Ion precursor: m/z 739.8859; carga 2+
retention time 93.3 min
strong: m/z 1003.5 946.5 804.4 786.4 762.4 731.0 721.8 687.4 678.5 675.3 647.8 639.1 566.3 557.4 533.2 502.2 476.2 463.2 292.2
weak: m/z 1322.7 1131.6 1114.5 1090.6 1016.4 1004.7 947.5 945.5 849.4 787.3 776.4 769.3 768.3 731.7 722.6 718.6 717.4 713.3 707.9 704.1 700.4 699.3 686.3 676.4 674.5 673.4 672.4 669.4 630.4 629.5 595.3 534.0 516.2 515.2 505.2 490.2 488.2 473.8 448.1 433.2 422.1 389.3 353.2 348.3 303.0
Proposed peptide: AIYQGPSSPDK[+229.1629]S - high
Theoretical neutral mass: 1477.7616 Da; Backbone bonds with an ion: 9 of 11; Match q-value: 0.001; Taxon: Rattus norvegicus; Measured neutral mass: 1477.757 Da
Peak labels: 348.3 (b3), 463.2 (y2), 473.8 (y7^2+), 476.2 (b4), 502.2 (y8^2+), 505.2 (a5), 515.2 (b5-H2O), 516.2 (b5-NH3), 533.2 (b5), 534.0 (b5 iso1), 557.4 (y9-H2O^2+), 566.3 (y9^2+), 630.4 (b6), 639.1 (y10-H2O^2+), 647.8 (y10^2+), 675.3 (y4), 676.4 (y4 iso1), 678.5 (b11-H2O^2+), 687.4 (b11^2+), 699.3 (b7-H2O), 717.4 (b7), 731.0 (prec-H2O^2+), 762.4 (y5), 776.4 (a8), 786.4 (b8-H2O), 804.4 (b8), 849.4 (y6), 946.5 (y7), 947.5 (y7 iso1), 1003.5 (y8), 1004.7 (y8 iso1), 1016.4 (b10), 1114.5 (y9-NH3), 1131.6 (y9)

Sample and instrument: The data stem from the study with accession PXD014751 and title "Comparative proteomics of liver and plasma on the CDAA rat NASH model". Material from Rattus norvegicus was analysed. Sample details: strain: Han Wistar (RjHan:WI); time: 12 weeks on diet; diet: CDAA and CSAA animals mixed in one TMT plex. Digestion: trypsin. Measured on Orbitrap Fusion Lumos (CID). Low-resolution MS/MS; allow 0.5 m/z on fragment masses.